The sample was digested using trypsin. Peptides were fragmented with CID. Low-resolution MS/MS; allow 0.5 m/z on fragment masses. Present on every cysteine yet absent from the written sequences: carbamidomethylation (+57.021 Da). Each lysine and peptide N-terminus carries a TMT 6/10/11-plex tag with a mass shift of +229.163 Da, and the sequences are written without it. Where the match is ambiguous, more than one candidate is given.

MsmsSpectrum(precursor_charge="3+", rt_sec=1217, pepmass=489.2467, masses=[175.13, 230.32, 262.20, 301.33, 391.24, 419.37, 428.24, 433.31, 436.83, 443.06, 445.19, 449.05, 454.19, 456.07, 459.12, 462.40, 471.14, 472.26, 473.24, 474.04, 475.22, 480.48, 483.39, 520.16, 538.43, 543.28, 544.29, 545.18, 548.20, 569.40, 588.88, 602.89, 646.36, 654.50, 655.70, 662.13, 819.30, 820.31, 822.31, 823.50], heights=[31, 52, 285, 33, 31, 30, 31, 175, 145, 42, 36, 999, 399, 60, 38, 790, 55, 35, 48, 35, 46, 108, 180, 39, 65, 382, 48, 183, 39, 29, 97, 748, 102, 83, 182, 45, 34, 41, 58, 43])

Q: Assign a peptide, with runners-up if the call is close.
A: VVDCSREESR
Probability: 0.99
Other contenders: none in contention

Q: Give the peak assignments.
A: 175.13 is y1, 262.20 is y2, 301.33 is a1, 391.24 is y3, 428.24 is b2, 462.40 is y7²⁺, 483.39 is p-H2O³⁺, 520.16 is y4, 538.43 is b7²⁺, 543.28 is b3, 544.29 is b3 13C, 569.40 is y9²⁺, 602.89 is b8²⁺, 646.36 is b9²⁺

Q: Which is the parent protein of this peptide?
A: High affinity cationic amino acid transporter 1 (Slc7a1, Q09143), residues 18 to 27.

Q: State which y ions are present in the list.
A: y1, y2, y3, y4, y7 and y9.

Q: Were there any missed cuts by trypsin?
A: Missed cleavages: 1; C-terminal to R6.

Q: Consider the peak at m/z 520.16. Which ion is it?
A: The peak at m/z 520.16 belongs to y4, i.e. the last 4 residues (EESR), charge 1+.